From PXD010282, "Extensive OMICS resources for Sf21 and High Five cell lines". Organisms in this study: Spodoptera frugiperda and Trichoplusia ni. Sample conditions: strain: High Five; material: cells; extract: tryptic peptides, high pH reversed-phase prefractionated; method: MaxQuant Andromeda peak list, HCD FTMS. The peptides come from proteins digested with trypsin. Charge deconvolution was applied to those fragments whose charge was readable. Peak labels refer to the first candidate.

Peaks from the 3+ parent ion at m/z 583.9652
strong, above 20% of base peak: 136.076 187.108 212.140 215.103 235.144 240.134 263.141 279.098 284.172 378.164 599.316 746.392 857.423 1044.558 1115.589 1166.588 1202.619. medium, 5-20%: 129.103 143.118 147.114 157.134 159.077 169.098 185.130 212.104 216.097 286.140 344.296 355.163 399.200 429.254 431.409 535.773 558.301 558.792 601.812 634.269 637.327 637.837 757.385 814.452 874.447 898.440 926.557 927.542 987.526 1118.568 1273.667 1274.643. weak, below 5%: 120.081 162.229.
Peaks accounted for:
147.114,y1 +K
284.172,y2 +H
399.200,y3 +D
599.316,y5 +SL
746.392,y6 +F
874.447,y7 +Q
987.526,y8 +L
1044.558,y9 +G
1115.589,y10 +A
558.301,y10++
1202.619,y11 +S
601.812,y11++
1273.667,y12 +A
637.327,y12++
263.141,b2 +VY
378.164,b3 +D
129.103,y1-H2O
857.423,y7-NH3
235.144,a2
159.077,int AS
187.108,int DV-CO
215.103,int DV
216.097,int SAG
279.098,int YD
286.140,int DVA
120.081,immonium F
136.076,immonium Y
Candidate: VYDVASAGLQFSLDHK
Match confidence: near certain
Chemical formula: C79H120N20O25 | Monoisotopic mass: 1748.8733 Da | Backbone bonds with an ion: 13 of 15 | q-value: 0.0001 | Taxon: Trichoplusia ni | Residues whose order the peaks leave open: V1-Y2, S12-L13